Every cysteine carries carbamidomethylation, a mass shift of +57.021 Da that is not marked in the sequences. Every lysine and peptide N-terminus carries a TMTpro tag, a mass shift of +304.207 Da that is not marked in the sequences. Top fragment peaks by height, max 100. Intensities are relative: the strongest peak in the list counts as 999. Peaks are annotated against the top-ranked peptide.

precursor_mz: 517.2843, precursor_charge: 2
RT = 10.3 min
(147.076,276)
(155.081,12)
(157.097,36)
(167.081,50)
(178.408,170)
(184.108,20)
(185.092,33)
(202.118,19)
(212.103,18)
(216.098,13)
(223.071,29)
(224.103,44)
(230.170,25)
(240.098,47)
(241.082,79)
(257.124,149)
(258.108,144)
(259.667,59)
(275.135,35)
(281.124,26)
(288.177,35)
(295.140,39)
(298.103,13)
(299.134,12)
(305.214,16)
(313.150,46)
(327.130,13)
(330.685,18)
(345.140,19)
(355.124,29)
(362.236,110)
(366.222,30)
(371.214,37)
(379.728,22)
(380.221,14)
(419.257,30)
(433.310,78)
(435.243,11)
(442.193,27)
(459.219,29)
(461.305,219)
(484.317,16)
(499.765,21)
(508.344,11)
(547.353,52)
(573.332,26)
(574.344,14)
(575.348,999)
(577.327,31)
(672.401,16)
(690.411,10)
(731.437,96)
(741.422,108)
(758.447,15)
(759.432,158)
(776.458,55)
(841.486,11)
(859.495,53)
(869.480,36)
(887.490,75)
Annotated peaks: y1 = 147.08, int(GP) = 155.08, int(VG) = 157.10, int(PS-H2O) = 167.08, int(PS) = 185.09, int(GGP) = 212.10, int(SQ) = 216.10, y2-H2O = 257.12, y2-NH3 = 258.11, y2 = 275.14, int(PSQ-H2O) = 295.14, int(GGPS) = 299.13, tag ion = 305.21, int(PSQ) = 313.15, y3-NH3 = 345.14, b1 = 362.24, a2 = 433.31, y4-NH3 = 442.19, y4 = 459.22, b2 = 461.31, a4 = 547.35, b4 = 575.35, b5 = 672.40, a6 = 731.44, b6-H2O = 741.42, b6 = 759.43, a7 = 859.50, b7-H2O = 869.48, b7 = 887.49
Interpretation: GVGGPSQQ - near certain
PTMs: only the fixed ones; Monoisotopic mass: 1032.5525 Da; Bonds covered: 6 of 7; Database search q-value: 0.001; Observed mass: 1032.554 Da; Order not shown by the fragments: none

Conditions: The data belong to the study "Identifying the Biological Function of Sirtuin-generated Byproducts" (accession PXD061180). The specimen is from Homo sapiens. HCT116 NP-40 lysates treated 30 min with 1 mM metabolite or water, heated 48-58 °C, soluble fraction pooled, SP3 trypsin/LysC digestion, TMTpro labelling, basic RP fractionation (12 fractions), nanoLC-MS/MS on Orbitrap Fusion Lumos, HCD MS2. The sample: strain: HCT116; material: cell lysate; extract: soluble fraction after 48-58 °C heat gradient; multiplexed treatments: water control, O-acetyl-ADP-ribose, ADP-ribose, nicotinamide, NAD, AMP (1 mM each). Digested with trypsin. The instrument was Orbitrap Fusion Lumos, and the fragmentation method was HCD.